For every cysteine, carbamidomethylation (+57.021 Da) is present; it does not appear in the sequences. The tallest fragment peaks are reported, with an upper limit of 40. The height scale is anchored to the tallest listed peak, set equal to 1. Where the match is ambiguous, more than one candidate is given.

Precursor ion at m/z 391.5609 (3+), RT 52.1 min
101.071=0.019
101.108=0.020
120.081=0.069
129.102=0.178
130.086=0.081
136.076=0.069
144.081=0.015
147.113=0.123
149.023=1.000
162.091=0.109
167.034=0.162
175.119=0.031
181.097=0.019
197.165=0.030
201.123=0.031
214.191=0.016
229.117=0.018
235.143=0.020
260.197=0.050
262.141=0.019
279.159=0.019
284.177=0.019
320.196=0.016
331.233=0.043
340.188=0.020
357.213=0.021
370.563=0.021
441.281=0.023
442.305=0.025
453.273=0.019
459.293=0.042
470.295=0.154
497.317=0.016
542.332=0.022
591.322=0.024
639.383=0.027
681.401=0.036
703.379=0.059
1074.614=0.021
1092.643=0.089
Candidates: {"KIDLPM[+15.9949]QALK": "very strong, 99%"}
Modifications: oxidation on M6
Chemical formula: C52H93N13O15S
Error: -2.2 ppm
Share of listed intensity explained: 34%
Bond coverage: 7 of 9
From protein: Male fertility factor kl3 (kl-3, A8Y5B7)
Protein positions: 634-643
Neutral mass: 1171.661 Da
Annotated peaks:
- 101.071: Imm-Q
- 101.108: a_1
- 129.102: y_1-H2O
- 130.086: y_1-NH3
- 147.113: y_1
- 214.191: a_2
- 260.197: y_2
- 284.177: b_5++
- 331.233: y_3
- 340.188: b_3-NH3
- 357.213: b_3
- 441.281: y_4-H2O
- 442.305: a_4
- 453.273: b_4-NH3
- 459.293: y_4
- 470.295: b_4
- 542.332: y_5-CH4SO
- 639.383: y_6-CH4SO
- 703.379: y_6

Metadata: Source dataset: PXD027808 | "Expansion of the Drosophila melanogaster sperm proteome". Organism(s): Drosophila melanogaster. Experimental condition: strain: w1118; material: sperm from seminal vesicles; time: 7 days old; medium: cornmeal medium. Protease for the digest: trypsin. Instrument used: Q Exactive.